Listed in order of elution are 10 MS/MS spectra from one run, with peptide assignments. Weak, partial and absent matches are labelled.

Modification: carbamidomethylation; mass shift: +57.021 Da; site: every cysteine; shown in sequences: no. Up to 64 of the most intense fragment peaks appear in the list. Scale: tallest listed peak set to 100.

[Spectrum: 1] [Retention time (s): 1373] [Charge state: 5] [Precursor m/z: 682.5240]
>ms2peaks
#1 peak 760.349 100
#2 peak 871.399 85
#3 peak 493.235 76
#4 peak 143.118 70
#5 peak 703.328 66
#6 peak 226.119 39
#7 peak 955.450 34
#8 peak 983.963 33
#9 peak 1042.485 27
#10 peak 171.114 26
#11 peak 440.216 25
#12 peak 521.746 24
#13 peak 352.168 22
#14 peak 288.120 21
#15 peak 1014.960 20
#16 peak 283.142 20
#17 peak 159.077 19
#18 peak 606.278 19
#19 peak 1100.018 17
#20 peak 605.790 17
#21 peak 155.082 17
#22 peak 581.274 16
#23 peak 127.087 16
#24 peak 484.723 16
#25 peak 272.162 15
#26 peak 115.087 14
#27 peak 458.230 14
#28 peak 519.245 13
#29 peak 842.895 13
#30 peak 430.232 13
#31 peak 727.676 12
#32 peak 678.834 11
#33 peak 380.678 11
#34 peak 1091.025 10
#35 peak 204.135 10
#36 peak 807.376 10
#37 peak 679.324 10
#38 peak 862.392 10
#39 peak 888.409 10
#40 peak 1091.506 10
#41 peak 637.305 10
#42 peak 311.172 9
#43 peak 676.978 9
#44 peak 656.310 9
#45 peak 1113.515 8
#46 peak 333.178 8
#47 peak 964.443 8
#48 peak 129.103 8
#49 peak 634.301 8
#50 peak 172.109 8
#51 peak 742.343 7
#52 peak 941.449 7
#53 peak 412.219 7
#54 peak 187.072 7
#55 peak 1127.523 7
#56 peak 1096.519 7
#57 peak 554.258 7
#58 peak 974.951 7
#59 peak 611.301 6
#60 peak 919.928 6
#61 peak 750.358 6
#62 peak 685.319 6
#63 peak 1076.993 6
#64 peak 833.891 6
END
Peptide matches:
  GLTGEP(+15.99)GPAGSKGETGSKGEP(+15.99)GSAGPAGPQGPSGEEGK, 30%
Observed mass: 3407.584 Da
Marked peaks: y2 at 204.135, y3 at 333.178, y5 at 519.245, y6 at 606.278, y7 at 703.328, y7 2+ at 352.168, y8 at 760.349, y8 2+ at 380.678, y9 at 888.409, y10 2+ at 493.235, y11 at 1042.485, y11 2+ at 521.746, y12 at 1113.515, y13 2+ at 605.790, y14 2+ at 634.301, y21 2+ at 955.450, y21 3+ at 637.305, y23 3+ at 685.319, b2 at 171.114, b3 at 272.162, b5 at 458.230, b17 2+ at 750.358, b25 2+ at 1100.018, y1-H2O at 129.103, y8-H2O at 742.343, y10-NH3 2+ at 484.723, b4-H2O at 311.172, b5-H2O at 440.216, b22-NH3 2+ at 983.963, b25-NH3 2+ at 1091.506, a2 at 143.118, a5 at 430.232, internal GP-CO at 127.087, internal GP at 155.082, internal TG at 159.077, internal GE at 187.072, internal PQ at 226.119, internal GPQ at 283.142, internal TGE at 288.120

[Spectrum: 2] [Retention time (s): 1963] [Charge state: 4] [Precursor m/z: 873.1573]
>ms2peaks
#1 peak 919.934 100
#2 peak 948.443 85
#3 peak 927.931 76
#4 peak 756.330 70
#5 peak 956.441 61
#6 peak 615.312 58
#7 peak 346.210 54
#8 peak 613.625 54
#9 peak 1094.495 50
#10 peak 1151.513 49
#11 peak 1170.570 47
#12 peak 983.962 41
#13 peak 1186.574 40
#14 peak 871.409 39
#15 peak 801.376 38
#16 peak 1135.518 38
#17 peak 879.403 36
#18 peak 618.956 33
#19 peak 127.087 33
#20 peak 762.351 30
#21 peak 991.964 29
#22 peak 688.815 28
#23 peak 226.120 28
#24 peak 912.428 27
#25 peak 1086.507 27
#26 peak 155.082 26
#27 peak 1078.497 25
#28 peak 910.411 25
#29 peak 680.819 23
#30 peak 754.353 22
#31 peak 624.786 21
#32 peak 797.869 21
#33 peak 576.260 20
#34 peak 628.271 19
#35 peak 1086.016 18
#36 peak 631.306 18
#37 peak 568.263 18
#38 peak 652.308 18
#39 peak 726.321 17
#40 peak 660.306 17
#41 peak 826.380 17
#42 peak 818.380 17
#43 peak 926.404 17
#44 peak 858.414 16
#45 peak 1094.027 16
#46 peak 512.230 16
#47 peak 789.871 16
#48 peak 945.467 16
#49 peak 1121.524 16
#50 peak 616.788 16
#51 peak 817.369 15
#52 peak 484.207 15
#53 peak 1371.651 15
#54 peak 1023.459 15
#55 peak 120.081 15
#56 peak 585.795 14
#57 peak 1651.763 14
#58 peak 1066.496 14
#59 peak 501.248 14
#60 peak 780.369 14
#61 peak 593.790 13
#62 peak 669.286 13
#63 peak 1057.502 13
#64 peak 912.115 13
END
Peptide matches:
  GAP(+15.99)GDRGEP(+15.99)GPAGPAGFAGPPGTDGQP(+15.99)GAKGEP(+15.99)GDAGAK, 30%
Observed mass: 3488.600 Da
Marked peaks: y4 at 346.210, y7 at 631.306, y9 at 817.369, y10 at 945.467, y13 at 1186.574, y13 2+ at 593.790, y15 at 1371.651, y19 2+ at 871.409, y20 2+ at 919.934, y20 3+ at 613.625, y21 2+ at 948.443, y22 2+ at 983.962, y23 2+ at 1057.502, y24 2+ at 1086.016, y25 2+ at 1121.524, y26 3+ at 780.369, b8 at 756.330, b10 at 926.404, b11 at 1023.459, b11 2+ at 512.230, b12 at 1094.495, b13 at 1151.513, b13 2+ at 576.260, b14 2+ at 624.786, b15 2+ at 660.306, b16 2+ at 688.815, b17 2+ at 762.351, b18 2+ at 797.869, b19 at 1651.763, b19 2+ at 826.380, a12 at 1066.496, internal GP-CO at 127.087, internal GP at 155.082, internal GPA at 226.120, internal PAGFAG at 501.248, internal P(+15.99)GDRGE at 628.271, immonium F at 120.081

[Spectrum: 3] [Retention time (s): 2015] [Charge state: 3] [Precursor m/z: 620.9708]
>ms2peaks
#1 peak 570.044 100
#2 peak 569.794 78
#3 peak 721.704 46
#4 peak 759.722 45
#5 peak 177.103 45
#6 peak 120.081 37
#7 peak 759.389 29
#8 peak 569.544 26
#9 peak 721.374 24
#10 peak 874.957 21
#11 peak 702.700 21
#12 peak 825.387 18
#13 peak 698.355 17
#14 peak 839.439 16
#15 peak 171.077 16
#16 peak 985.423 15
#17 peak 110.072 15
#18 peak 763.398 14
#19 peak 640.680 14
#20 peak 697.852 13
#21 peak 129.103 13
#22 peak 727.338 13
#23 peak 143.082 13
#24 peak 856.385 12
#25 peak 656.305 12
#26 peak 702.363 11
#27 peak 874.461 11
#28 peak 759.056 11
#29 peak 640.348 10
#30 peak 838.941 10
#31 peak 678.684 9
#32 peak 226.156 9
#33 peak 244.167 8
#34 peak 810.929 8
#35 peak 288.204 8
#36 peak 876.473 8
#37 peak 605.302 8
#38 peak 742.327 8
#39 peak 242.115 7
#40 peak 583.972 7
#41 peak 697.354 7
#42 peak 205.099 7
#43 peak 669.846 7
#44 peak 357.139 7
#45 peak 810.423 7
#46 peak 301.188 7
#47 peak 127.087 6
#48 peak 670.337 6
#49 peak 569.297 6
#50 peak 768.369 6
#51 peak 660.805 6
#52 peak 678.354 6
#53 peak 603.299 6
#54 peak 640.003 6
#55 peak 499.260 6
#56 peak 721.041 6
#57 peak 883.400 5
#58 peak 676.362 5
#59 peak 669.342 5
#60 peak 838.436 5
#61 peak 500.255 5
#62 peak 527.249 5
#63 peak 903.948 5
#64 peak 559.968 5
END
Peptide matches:
  (+26.02)-RQSEEAEELSNTNLSK, 30%
Observed mass: 1859.891 Da
Marked peaks: y6 at 676.362, y7 at 763.398, y8 at 876.473, y11 2+ at 603.299, b4 at 527.249, b5 at 656.305, b6 at 727.338, b7 at 856.385, b8 at 985.423, y1-H2O at 129.103, a4 at 499.260

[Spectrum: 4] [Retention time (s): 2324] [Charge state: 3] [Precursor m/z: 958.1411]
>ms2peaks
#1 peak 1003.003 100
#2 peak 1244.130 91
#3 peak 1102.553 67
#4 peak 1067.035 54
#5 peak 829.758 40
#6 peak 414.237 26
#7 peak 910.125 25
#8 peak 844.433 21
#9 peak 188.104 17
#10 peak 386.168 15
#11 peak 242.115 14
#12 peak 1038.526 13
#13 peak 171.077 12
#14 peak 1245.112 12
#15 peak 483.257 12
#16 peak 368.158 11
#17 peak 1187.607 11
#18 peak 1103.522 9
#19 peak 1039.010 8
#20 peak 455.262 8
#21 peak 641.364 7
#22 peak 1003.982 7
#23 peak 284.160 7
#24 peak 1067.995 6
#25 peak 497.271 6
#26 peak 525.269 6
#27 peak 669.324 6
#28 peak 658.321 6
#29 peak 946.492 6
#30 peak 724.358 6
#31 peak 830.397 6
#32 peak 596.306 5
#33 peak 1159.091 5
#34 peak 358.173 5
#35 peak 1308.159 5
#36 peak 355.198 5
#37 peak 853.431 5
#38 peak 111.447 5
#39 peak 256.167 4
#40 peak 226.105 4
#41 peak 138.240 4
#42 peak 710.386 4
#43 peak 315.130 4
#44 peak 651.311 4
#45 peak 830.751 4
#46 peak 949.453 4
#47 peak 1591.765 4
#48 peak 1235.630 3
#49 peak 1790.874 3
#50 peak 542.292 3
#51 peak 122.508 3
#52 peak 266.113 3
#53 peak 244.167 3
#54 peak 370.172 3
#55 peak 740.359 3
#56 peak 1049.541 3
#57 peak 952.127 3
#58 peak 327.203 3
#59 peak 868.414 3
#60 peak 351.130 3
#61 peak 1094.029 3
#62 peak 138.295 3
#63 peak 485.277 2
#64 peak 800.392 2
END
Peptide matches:
  GSP(+15.99)GAP(+15.99)GIAGAP(+15.99)GFP(+15.99)GARGP(+15.99)AGPQGPAGAP(+15.99)GPK, 70%
Observed mass: 2871.401 Da
Marked peaks: y2 at 244.167, y4 at 414.237, y5 at 485.277, y6 at 542.292, y8 at 710.386, y12 at 1049.541, y12 2+ at 525.269, y19 2+ at 844.433, y22 2+ at 1003.003, y23 2+ at 1038.526, y24 2+ at 1067.035, y25 2+ at 1102.553, y26 2+ at 1159.091, y27 2+ at 1187.607, y28 2+ at 1244.130, y30 2+ at 1308.159, y31 3+ at 910.125, b4 at 315.130, b5 at 386.168, b8 at 669.324, b9 at 740.359, b11 at 868.414, y3-NH3 at 284.160, y7-NH3 at 596.306, y25-NH3 2+ at 1094.029, y28-NH3 2+ at 1235.630, b5-H2O at 368.158, b8-H2O at 651.311, a5 at 358.173, internal P(+15.99)G at 171.077, internal P(+15.99)GA at 242.115, internal AP(+15.99)GI at 355.198, internal P(+15.99)GIAGA at 483.257

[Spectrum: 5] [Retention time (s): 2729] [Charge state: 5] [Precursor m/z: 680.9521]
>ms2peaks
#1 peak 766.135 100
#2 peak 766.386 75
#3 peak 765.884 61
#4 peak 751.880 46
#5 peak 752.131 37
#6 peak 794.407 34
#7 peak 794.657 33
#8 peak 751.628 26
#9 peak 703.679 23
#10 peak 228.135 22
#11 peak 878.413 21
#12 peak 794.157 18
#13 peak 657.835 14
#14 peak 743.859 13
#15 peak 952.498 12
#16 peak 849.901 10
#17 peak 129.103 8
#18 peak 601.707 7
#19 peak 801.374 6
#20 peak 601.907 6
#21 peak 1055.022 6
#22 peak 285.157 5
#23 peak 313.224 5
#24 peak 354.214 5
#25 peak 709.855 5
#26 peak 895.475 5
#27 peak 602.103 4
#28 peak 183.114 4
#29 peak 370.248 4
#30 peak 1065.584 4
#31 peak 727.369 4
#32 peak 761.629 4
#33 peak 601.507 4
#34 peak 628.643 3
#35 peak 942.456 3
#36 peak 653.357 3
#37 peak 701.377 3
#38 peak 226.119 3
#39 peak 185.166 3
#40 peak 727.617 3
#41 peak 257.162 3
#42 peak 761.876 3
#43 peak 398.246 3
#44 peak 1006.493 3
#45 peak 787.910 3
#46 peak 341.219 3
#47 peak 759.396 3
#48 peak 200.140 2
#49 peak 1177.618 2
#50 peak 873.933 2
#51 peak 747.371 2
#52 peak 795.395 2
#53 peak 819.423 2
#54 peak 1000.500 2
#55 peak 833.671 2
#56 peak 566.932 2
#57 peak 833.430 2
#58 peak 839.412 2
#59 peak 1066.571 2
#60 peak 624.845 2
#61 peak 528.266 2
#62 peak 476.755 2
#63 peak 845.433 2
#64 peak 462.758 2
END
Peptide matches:
  AGVIGPAGNRGATGLPGAKGPN(+0.98)GDTGRP(+15.99)GEPGLMGAR, 80%
  AGVIGPAGNRGATGLPGAKGPN(+0.98)GDTGRPGEP(+15.99)GLMGAR, 5%
Localization is not certain.
Organism: Pogona vitticeps | Observed mass: 3399.724 Da
Marked peaks (first sequence): y7 at 701.377, y10 at 1000.500, y13 2+ at 657.835, y15 2+ at 743.859, y16 2+ at 801.374, y17 2+ at 849.901, y17 3+ at 566.932, y18 2+ at 878.413, y19 2+ at 942.456, y19 3+ at 628.643, y21 2+ at 1006.493, y22 2+ at 1055.022, y22 3+ at 703.679, b3 at 228.135, b4 at 341.219, b5 at 398.246, a3 at 200.140, a4 at 313.224, a5 at 370.248

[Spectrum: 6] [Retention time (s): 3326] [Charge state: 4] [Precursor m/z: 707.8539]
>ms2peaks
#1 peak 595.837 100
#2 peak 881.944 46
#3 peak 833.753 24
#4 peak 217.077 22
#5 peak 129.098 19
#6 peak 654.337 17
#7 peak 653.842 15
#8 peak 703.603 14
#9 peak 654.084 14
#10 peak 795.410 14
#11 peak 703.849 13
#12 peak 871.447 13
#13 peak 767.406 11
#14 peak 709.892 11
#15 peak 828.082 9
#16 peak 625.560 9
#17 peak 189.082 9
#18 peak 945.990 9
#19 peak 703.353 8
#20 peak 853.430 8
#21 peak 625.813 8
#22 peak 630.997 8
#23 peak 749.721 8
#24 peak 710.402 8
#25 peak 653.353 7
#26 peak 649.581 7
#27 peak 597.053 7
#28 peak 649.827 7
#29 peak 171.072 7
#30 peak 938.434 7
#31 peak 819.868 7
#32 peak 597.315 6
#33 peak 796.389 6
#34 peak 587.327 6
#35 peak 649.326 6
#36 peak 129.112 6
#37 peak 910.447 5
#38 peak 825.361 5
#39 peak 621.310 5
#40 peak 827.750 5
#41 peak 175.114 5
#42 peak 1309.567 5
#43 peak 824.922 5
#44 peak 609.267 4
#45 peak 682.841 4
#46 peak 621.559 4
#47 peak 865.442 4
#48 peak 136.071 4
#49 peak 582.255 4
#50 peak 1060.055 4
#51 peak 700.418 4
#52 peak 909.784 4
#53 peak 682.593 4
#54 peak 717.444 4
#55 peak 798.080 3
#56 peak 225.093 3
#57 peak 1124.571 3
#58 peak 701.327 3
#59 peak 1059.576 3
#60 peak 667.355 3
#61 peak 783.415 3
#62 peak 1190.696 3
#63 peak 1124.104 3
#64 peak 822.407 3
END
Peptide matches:
  TDLNHEN(+0.98)LKGGDDLDPNYVLSSRVR, 55%
  TDLN(+0.98)HENLKGGDDLDPNYVLSSRVR, 40%
Localization is not certain.
Organism: Pogona vitticeps | Observed mass: 2827.386 Da
Marked peaks (first sequence): y6 at 717.444, y10 2+ at 595.837, y11 2+ at 653.353, y12 2+ at 709.892, y13 2+ at 767.406, y14 2+ at 824.922, y15 2+ at 853.430, y16 2+ at 881.944, y17 2+ at 945.990, y17 3+ at 630.997, y19 2+ at 1060.055, y20 2+ at 1124.571, y22 3+ at 833.753, y22 4+ at 625.560, y23 3+ at 871.447, y24 3+ at 909.784, y24 4+ at 682.593, b8 at 938.434, b15 2+ at 819.868, y5-NH3 at 587.327, y6-NH3 at 700.418, precursor-H2O 4+ at 703.353, precursor-NH3 4+ at 703.603, y22 4+ 13C at 625.813, y24 4+ 13C at 682.841, precursor-NH3 4+ 13C at 703.849

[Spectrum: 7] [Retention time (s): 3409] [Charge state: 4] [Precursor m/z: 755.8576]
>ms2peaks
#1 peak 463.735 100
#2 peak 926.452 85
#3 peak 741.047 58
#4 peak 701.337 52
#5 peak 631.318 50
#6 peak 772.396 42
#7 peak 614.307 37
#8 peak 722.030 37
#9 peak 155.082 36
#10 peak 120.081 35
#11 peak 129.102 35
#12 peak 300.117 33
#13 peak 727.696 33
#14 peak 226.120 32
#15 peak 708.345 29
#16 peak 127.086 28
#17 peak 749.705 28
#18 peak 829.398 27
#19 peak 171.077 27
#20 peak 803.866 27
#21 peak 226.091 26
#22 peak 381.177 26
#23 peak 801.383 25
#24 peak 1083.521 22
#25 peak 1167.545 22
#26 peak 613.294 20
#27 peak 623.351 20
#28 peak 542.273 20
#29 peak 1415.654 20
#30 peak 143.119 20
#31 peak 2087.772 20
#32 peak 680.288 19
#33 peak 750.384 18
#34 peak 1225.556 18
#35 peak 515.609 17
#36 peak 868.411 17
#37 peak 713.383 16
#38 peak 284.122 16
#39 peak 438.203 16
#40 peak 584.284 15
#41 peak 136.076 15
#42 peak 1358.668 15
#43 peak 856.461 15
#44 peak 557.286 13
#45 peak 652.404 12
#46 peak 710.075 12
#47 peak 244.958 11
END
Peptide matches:
  GPPGPPGAP(+15.99)GPQGFQGPPGEP(+15.99)GEPGASGPMGPR, 35%
Observed mass: 3019.401 Da
Marked peaks: y5 at 557.286, y6 at 614.307, y7 at 701.337, y9 at 829.398, y10 at 926.452, y10 2+ at 463.735, y13 at 1225.556, y13 2+ at 613.294, b2 at 155.082, b8 at 631.318, b10 at 801.383, b13 at 1083.521, b15 at 1358.668, b16 at 1415.654, b7-H2O at 542.273, a2 at 127.086, internal P(+15.99)G at 171.077, internal PQ at 226.120, internal PGE at 284.122, internal GEP(+15.99) at 300.117, internal PPGE at 381.177, immonium F at 120.081

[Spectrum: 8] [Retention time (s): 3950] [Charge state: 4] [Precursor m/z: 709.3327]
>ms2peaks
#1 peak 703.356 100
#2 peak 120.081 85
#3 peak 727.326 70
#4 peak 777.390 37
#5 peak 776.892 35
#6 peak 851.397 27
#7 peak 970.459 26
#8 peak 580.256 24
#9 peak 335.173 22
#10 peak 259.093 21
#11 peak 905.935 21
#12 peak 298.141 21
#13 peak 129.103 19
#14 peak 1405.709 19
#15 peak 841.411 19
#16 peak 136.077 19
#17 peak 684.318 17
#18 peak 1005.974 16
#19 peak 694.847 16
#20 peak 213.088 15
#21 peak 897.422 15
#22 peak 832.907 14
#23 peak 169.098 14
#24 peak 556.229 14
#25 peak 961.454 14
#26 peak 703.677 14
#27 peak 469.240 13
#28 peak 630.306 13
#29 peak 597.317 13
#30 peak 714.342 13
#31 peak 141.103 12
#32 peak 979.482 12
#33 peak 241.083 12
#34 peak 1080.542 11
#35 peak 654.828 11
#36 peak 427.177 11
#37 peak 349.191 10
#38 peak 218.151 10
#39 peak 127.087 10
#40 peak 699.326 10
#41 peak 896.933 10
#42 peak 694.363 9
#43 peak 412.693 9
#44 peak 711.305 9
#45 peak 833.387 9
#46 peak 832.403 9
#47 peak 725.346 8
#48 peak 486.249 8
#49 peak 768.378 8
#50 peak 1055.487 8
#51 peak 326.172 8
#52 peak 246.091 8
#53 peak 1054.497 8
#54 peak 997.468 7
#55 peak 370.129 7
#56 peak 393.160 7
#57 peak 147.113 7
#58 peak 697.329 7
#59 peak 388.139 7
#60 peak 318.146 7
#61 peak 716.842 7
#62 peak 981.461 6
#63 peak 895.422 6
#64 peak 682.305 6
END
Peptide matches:
  (+43.01)-YKMNFPAEEEFPDLTKHNNHMAK, 50%
  YK(+43.01)MNFPAEEEFPDLTKHNNHMAK, 35%
Localization is not certain.
Organism: Pogona vitticeps | Observed mass: 2833.302 Da
Marked peaks (first sequence): y1 at 147.113, y2 at 218.151, y3 at 349.191, y4 at 486.249, y6 at 714.342, y7 at 851.397, y9 at 1080.542, y10 2+ at 597.317, y11 2+ at 654.828, y12 at 1405.709, y12 2+ at 703.356, y12 3+ at 469.240, y13 2+ at 776.892, y14 2+ at 841.411, y15 2+ at 905.935, y16 2+ at 970.459, y17 2+ at 1005.974, y18 2+ at 1054.497, b2 at 335.173, b4 at 580.256, b5 at 727.326, b6 2+ at 412.693, b7 at 895.422, y1-H2O at 129.103, y12-NH3 2+ at 694.847, y13-NH3 2+ at 768.378, y14-H2O 2+ at 832.403, y14-NH3 2+ at 832.907, y15-H2O 2+ at 896.933, y15-NH3 2+ at 897.422, y16-H2O 2+ at 961.454, y17-NH3 2+ at 997.468, b2-NH3 at 318.146, a5 at 699.326, internal PA-CO at 141.103, internal PA at 169.098, internal PD at 213.088, internal EE-H2O at 241.083, internal MN at 246.091, internal EE at 259.093, internal PAE at 298.141, internal PDL at 326.172, internal EEE-H2O at 370.129, internal EEE at 388.139, internal MNF at 393.160, internal PAEEE at 556.229, immonium F at 120.081, immonium Y at 136.077, y13 2+ 13C at 777.390

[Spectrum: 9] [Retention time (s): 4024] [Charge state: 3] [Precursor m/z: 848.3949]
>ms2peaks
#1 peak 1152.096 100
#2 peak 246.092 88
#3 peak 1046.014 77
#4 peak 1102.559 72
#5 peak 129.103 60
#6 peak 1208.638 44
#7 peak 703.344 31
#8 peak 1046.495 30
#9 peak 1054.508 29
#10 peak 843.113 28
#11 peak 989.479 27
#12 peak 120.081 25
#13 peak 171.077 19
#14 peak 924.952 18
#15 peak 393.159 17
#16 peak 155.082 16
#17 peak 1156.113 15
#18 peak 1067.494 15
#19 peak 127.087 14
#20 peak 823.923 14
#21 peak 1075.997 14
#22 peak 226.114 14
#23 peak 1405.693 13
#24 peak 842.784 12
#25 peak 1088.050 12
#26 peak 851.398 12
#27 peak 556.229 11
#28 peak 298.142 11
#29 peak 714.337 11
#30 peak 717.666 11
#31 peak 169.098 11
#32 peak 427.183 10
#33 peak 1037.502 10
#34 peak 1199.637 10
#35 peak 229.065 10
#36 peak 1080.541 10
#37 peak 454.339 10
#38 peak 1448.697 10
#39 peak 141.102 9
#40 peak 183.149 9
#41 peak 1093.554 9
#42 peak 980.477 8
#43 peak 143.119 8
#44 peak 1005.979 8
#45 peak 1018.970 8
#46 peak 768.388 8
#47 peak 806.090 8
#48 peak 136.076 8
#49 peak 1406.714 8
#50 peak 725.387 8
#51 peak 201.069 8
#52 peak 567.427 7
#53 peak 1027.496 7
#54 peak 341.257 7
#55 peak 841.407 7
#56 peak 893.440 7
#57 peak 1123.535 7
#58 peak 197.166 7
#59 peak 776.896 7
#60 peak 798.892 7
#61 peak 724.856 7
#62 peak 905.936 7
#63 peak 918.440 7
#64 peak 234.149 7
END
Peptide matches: no peptide assigned
Observed mass: 2542.163 Da

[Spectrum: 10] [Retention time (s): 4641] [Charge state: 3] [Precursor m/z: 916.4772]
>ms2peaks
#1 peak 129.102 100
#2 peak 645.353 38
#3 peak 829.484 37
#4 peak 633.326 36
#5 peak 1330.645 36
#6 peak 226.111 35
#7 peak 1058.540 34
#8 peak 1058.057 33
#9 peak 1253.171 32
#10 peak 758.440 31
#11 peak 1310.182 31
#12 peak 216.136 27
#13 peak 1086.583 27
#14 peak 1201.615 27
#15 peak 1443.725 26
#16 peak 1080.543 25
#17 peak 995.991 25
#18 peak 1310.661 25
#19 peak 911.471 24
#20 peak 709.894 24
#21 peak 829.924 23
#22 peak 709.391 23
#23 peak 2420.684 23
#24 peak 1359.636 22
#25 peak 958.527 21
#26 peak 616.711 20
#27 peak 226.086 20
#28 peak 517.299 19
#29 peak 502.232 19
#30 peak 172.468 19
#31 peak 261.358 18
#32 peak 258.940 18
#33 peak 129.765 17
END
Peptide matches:
  KDFEISQLQSKIEDEQALGAQLQ(+0.98)K, 60%
  KDFEISQLQSKIEDEQALGAQ(+0.98)LQK, 40%
Localization is not certain.
Observed mass: 2746.410 Da
Marked peaks (first sequence): y4 at 517.299, y6 at 645.353, y7 at 758.440, y8 at 829.484, y10 at 1086.583, y11 at 1201.615, y12 at 1330.645, y13 at 1443.725, y15 2+ at 829.924, y19 2+ at 1058.057, y23 2+ at 1310.182, b5 at 633.326, b12 2+ at 709.391, b19 2+ at 1080.543, y1-H2O at 129.102, b4-H2O at 502.232, a2 at 216.136, b12 2+ 13C at 709.894

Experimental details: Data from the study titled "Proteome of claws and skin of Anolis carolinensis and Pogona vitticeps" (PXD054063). Species listed for the study: Anolis carolinensis and Pogona vitticeps. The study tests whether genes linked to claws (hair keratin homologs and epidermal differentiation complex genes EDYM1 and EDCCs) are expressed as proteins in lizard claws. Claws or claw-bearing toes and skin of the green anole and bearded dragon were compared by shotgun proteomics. Sample conditions: material: back skin. Peptides were produced with trypsin as the protease. Instrument: Orbitrap Exploris 480, HCD.